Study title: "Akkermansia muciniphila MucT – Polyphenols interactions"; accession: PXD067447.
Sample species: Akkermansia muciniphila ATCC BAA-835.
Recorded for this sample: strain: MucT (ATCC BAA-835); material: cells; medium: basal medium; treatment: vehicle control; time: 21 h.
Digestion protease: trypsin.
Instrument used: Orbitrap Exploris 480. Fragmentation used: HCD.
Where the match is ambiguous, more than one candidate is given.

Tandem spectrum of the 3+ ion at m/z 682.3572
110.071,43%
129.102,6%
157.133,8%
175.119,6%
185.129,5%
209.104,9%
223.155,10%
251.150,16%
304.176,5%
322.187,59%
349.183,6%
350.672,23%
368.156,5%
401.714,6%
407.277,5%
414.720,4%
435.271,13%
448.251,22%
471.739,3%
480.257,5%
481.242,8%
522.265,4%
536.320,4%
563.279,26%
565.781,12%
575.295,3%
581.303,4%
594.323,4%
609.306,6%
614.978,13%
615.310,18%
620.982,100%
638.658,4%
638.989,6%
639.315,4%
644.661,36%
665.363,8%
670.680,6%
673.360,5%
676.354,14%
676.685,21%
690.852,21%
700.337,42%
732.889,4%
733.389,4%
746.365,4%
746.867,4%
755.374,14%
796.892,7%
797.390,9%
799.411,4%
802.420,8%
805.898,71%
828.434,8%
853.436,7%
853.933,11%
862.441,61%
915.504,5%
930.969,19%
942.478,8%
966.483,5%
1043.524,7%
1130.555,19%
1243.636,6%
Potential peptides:
* IAHLTEHLSTNKHDVSSR | 99%
Modified residues: none
Elemental formula: C86H141N29O29
Calculated mass: 2044.0450 Da
Intensity explained: 92%
Order taken from the database: none
Ion assignments: y1 +R = 175.119, y3 +SS = 349.183, y4 +V = 448.251, y5 +D = 563.279, y6 +H = 700.337, y6++ = 350.672, y7 +K = 828.434, y7++ = 414.720, y8 +N = 942.478, y8++ = 471.739, y9 +T = 1043.524, y9++ = 522.265, y10 +S = 1130.555, y10++ = 565.781, y11 +L = 1243.636, y12++ +H = 690.852, y13++ +E = 755.374, y14++ +T = 805.898, y15++ +L = 862.441, y15+++ = 575.295, y16++ +H = 930.969, y16+++ = 620.982, y17++ +A = 966.483, y17+++ = 644.661, b2 +IA = 185.129, b3 +H = 322.187, b4 +L = 435.271, b5 +T = 536.320, b6 +E = 665.363, b7 +H = 802.420, b7++ = 401.714, b8 +L = 915.504, b12++ = 673.360, b14++ +HD = 799.411, y13-H2O++ = 746.365, y13-NH3++ = 746.867, y14-H2O++ = 796.892, y14-NH3++ = 797.390, y15-H2O++ = 853.436, y15-NH3++ = 853.933, b3-H2O = 304.176, b13-H2O++ = 732.889, a2 = 157.133, a4 = 407.277, parent-H2O+++ = 676.354, parent-NH3+++ = 676.685, internal AH = 209.104, internal HL-CO = 223.155, internal HL = 251.150, internal TEH = 368.156, internal KHDV = 480.257, internal HLTE = 481.242, H immonium = 110.071, b13-H2O++ M+1 = 733.389